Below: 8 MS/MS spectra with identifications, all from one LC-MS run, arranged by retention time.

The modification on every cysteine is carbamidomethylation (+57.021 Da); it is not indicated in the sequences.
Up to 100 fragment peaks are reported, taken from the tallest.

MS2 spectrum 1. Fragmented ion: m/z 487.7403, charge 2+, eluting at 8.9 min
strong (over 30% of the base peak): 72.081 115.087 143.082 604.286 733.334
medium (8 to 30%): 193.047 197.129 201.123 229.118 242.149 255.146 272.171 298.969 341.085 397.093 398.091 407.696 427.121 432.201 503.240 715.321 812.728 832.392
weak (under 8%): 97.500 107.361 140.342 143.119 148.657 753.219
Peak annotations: 72.081 (imm(V)) | 115.087 (a(2)) | 143.082 (b(2)) | 201.123 (internal VE-CO) | 229.118 (internal VE) | 242.149 (b(3)) | 255.146 (y(2)-NH3) | 272.171 (y(2)) | 407.696 (y(7)-H2O++) | 432.201 (y(3)) | 503.240 (y(4)) | 604.286 (y(5)) | 715.321 (y(6)-H2O) | 733.334 (y(6)) | 832.392 (y(7))
Putative peptide: AAVETACPR, very strong, 99%
Theoretical neutral mass: 973.4651 Da; Precursor error: +1.0 ppm; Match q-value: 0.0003; Measured neutral mass: 973.466 Da; Order not fixed by the main ion series: P8-R9

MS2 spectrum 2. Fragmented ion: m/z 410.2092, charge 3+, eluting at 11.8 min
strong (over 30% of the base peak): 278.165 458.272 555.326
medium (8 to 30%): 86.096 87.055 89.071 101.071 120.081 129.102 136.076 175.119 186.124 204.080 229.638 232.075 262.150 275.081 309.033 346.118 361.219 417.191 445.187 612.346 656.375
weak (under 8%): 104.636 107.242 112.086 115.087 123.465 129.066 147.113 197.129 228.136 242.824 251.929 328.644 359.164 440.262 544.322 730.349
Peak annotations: 87.055 (imm(N)) | 101.071 (imm(Q)) | 112.086 (imm(R-NH3)) | 175.119 (y(1)) | 197.129 (internal PV) | 204.080 (a(2)) | 228.136 (internal VQ) | 229.638 (y(4)++) | 232.075 (b(2)) | 262.150 (y(2)) | 275.081 (internal CN) | 278.165 (y(5)++) | 346.118 (b(3)) | 361.219 (y(3)) | 417.191 (a(4)) | 440.262 (y(4)-H2O) | 445.187 (b(4)) | 458.272 (y(4)) | 555.326 (y(5)) | 656.375 (y(6))
Putative peptide: ACNVQTPPVSR, very strong, 99%
Theoretical neutral mass: 1227.6030 Da; Precursor error: +2.2 ppm; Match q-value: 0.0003; Measured neutral mass: 1227.606 Da; Order not fixed by the main ion series: A1-C2

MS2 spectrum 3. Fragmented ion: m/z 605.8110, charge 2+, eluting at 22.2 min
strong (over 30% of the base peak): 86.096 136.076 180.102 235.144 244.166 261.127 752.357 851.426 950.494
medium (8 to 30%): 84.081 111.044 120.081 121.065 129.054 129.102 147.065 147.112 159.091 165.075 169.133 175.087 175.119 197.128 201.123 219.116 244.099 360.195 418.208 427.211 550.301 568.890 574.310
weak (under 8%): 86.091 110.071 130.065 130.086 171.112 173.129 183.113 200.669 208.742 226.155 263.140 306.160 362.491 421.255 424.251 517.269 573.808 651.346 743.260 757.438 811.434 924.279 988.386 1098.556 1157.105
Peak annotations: 86.096 (imm(L/I)) | 120.081 (imm(F)) | 175.119 (y(1)) | 197.128 (b(2)-CH4SO) | 261.127 (b(2)) | 360.195 (b(3)) | 421.255 (y(3)) | 550.301 (y(4)) | 573.808 (parent-CH4SO++) | 574.310 (parent-CH4SO++ iso1) | 752.357 (y(6)) | 851.426 (y(7)) | 950.494 (y(8))
Putative peptide: IM[Oxidation]VVSDEVFR, very strong, 99%
Theoretical neutral mass: 1209.6064 Da; Precursor error: +0.9 ppm; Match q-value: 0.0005; Measured neutral mass: 1209.607 Da; Order not fixed by the main ion series: I1-M2, S5-D6, V8-F9

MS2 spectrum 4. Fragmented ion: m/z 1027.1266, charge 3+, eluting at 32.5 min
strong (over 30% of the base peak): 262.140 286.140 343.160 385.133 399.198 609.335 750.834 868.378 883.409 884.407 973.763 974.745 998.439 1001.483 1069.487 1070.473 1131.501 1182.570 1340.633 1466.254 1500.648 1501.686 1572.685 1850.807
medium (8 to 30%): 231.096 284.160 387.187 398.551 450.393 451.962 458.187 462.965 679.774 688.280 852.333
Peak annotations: 231.096 (internal TE) | 262.140 (y(2)) | 286.140 (b(3)) | 343.160 (b(4)) | 387.187 (internal IGDT) | 399.198 (y(3)) | 458.187 (b(5)) | 609.335 (y(5)) | 688.280 (b(7)) | 750.834 (y(13)++) | 883.409 (y(7)) | 884.407 (y(7) iso1) | 998.439 (y(8)) | 1069.487 (y(9)) | 1131.501 (y(20)-NH3++) | 1182.570 (y(10)) | 1340.633 (y(12)) | 1500.648 (y(13))
Putative peptide: DGIGDTELQTSIDYACGTLADCNPIHDK, strong, 90%
Theoretical neutral mass: 3078.3546 Da; Precursor error: +1.1 ppm; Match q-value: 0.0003; Measured neutral mass: 3078.358 Da; Order not fixed by the main ion series: D1-I3, T6-E7, L8-A15, G17-T18, C22-N23, P24-I25, D27-K28

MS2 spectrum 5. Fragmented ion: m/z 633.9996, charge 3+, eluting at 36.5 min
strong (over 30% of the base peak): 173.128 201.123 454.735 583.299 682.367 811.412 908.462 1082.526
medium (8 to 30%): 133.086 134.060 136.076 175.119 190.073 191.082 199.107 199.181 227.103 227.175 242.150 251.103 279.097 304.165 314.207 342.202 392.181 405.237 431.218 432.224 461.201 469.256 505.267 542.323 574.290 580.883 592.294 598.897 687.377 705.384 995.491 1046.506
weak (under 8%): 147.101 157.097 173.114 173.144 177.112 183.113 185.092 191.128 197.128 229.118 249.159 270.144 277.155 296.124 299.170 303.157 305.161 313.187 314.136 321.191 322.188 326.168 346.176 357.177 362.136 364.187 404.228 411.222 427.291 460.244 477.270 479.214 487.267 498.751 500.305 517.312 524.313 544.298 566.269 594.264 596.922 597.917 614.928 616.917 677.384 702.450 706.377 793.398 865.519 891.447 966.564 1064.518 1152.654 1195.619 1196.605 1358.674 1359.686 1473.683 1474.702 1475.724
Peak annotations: 136.076 (imm(Y)) | 157.097 (internal SP-CO) | 173.128 (a(2)) | 175.119 (y(1)) | 183.113 (b(2)-H2O) | 185.092 (internal SP) | 199.107 (internal PE-CO) | 199.181 (internal II-CO) | 201.123 (b(2)) | 227.103 (internal PE) | 227.175 (internal II) | 229.118 (internal ID) | 249.159 (internal YL-CO) | 251.103 (internal DY-CO) | 277.155 (internal YL) | 279.097 (internal DY) | 296.124 (internal SPE-H2O) | 305.161 (y(2)-NH3) | 314.136 (internal SPE) | 314.207 (b(3)) | 322.188 (y(2)) | 342.202 (internal IID) | 346.176 (internal YLS-H2O) | 364.187 (internal YLS) | 392.181 (internal IDY) | 427.291 (b(4)) | 454.735 (y(7)++) | 469.256 (y(3)) | 479.214 (internal DYLS) | 505.267 (internal IIDY) | 524.313 (b(5)-H2O) | 542.323 (b(5)) | 566.269 (y(4)-NH3) | 583.299 (y(4)) | 677.384 (a(6)) | 682.367 (y(5)) | 687.377 (b(6)-H2O) | 705.384 (b(6)) | 793.398 (y(6)-H2O) | 811.412 (y(6)) | 908.462 (y(7)) | 995.491 (y(8)) | 1064.518 (y(9)-H2O) | 1082.526 (y(9)) | 1195.619 (y(10)) | 1358.674 (y(11)) | 1359.686 (y(11) iso1)
Putative peptide: TVIIDYLSSPEVNFFR, very strong, 99%
Theoretical neutral mass: 1898.9778 Da; Precursor error: -0.4 ppm; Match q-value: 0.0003; Measured neutral mass: 1898.977 Da; Order not fixed by the main ion series: T1-V2

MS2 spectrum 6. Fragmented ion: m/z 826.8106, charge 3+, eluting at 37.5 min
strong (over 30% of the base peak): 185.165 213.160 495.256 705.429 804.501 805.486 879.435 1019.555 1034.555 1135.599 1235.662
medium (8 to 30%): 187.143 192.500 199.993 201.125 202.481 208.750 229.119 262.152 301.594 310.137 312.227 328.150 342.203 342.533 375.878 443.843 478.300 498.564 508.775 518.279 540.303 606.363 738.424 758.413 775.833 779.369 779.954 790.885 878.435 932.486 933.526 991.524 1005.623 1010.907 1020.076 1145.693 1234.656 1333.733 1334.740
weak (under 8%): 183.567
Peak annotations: 185.165 (a(2)) | 213.160 (b(2)) | 312.227 (b(3)) | 328.150 (internal TPE) | 342.203 (internal LVE) | 478.300 (internal PPLGI) | 495.256 (y(4)) | 508.775 (y(9)-H2O++) | 540.303 (internal PETLV) | 606.363 (internal PPLGIQ) | 805.486 (b(8)) | 1034.555 (y(9)) | 1135.599 (y(10)) | 1145.693 (b(11)) | 1234.656 (y(11)) | 1235.662 (y(11) iso1) | 1333.733 (y(12)) | 1334.740 (y(12) iso1)
Putative peptide: VLVEPPLGIQVVVTPETLVFNSK, strong, 90%
Theoretical neutral mass: 2477.4145 Da; Precursor error: -1.8 ppm; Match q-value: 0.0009; Measured neutral mass: 2477.410 Da; Order not fixed by the main ion series: V1-L2, E4-G8, I9-V11, P15-V19, F20-K23

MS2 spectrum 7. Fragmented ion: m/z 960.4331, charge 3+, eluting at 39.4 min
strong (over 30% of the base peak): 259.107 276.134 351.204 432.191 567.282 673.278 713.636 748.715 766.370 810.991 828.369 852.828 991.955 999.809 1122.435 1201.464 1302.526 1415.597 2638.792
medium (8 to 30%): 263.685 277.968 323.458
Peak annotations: 259.107 (b(2)-NH3) | 276.134 (b(2)) | 351.204 (y(3)) | 432.191 (internal MSNV) | 567.282 (y(5)) | 828.369 (y(7)) | 1201.464 (y(10)) | 1302.526 (y(11)) | 1415.597 (y(12))
Putative peptide: FQMSNVQTWLSAALTDEETCTDGFK, strong, 90%
Theoretical neutral mass: 2878.2790 Da; Precursor error: -0.5 ppm; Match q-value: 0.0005; Measured neutral mass: 2878.277 Da; Order not fixed by the main ion series: F1-Q2, M3-A13, D16-E18, T19-C20, T21-D22, G23-K25

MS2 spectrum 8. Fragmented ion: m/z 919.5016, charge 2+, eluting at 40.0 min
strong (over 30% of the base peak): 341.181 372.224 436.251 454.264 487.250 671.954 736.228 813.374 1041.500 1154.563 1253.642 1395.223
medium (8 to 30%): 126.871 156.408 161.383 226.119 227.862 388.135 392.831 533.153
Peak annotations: 226.119 (internal PQ) | 341.181 (b(4)-H2O) | 372.224 (y(3)) | 454.264 (b(5)-H2O) | 487.250 (y(4)) | 813.374 (y(6)) | 1041.500 (y(8)) | 1154.563 (y(9)) | 1253.642 (y(10))
Putative peptide: SALSLLVLLDYYDPQK, strong, 90%
Theoretical neutral mass: 1836.9873 Da; Precursor error: +0.7 ppm; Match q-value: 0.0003; Measured neutral mass: 1836.989 Da; Order not fixed by the main ion series: S1-L6, L9-D10, P14-K16

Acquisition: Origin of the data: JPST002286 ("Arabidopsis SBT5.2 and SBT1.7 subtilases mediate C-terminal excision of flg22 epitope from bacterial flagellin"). The study sought Arabidopsis apoplastic proteases that cleave bacterial flagellin at the C-terminus of the flg22 epitope. Proteins secreted into submerged culture medium were separated by native two-dimensional electrophoresis, active gel pieces were found with a fluorescence-quenching substrate and identified by in-gel digestion proteomics. Flagellin digests made with medium from wild-type and subtilase mutant plants were compared, and the leaf apoplast proteome was compared with the submerged culture medium proteome. The sample: organism: Arabidopsis thaliana; strain: Columbia; material: native 2D gel piece of submerged culture medium; genotype: wild type; medium: B5 liquid medium with 1% sucrose; extract: in-gel Lys-C/trypsin digest; in-gel activity: highest active spot. Proteolysis: trypsin. These are HCD spectra acquired on Q Exactive.